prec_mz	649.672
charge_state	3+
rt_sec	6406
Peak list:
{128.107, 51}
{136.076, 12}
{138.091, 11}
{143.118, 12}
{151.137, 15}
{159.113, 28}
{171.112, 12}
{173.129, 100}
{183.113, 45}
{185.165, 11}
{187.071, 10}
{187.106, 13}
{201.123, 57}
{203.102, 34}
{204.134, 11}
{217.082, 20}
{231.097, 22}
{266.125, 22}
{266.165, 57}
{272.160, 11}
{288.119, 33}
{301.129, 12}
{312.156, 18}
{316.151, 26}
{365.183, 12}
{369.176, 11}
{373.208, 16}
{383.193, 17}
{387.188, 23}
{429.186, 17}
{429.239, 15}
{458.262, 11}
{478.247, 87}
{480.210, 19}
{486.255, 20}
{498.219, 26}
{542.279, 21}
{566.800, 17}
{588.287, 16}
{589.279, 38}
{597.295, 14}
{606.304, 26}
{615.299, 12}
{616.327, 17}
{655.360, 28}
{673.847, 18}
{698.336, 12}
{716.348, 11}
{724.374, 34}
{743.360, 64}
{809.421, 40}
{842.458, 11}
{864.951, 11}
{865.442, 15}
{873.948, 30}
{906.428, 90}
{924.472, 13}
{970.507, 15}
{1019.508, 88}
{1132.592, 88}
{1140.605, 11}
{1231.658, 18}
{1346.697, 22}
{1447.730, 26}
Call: VTEGLTDVILYHQPDDK(+4) (confident, 99%)
Calculated monoisotopic mass: 1945.9935 Da | Intensity explained: 78% | Bond coverage: 15 of 16 | Order taken from the database: P14-D15
Annotated peaks:
- 151.14: y1+
- 266.17: y2+
- 478.25: y4+
- 606.30: y5+
- 743.36: y6+
- 906.43: y7+
- 1019.51: y8+
- 1132.59: y9+
- 566.80: y9++
- 1231.66: y10+
- 616.33: y10++
- 1346.70: y11+
- 673.85: y11++
- 1447.73: y12+
- 724.37: y12++
- 809.42: y14++
- 873.95: y15++
- 924.47: y16++
- 201.12: b2+
- 387.19: b4+
- 716.35: b7+
- 588.29: y5-H2O+
- 589.28: y5-NH3+
- 864.95: y15-H2O++
- 865.44: y15-NH3++
- 183.11: b2-H2O+
- 312.16: b3-H2O+
- 369.18: b4-H2O+
- 698.34: b7-H2O+
- 173.13: a2+
- 143.12: internal GL-CO
- 171.11: internal GL
- 187.07: internal EG
- 203.10: internal TE-CO
- 217.08: internal TD
- 231.10: internal TE
- 266.13: internal HQ
- 272.16: internal GLT
- 288.12: internal TEG
- 301.13: internal YH
- 316.15: internal TDV
- 429.19: internal YHQ
- 136.08: immonium Y

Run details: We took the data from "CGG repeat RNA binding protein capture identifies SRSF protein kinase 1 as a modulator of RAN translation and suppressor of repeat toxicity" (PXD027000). The sample material stems from Homo sapiens. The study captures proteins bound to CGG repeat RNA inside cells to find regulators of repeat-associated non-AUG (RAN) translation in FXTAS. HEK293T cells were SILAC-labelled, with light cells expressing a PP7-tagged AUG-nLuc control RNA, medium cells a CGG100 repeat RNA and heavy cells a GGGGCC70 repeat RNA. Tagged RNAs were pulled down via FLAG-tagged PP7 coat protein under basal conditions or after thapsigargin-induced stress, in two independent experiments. Conditions of this sample: strain: HEK293T; material: cells; extract: FLAG pull-down of PP7-tagged RNA. Peptides were generated by digestion with trypsin. Fragmentation: HCD; instrument: Orbitrap Fusion.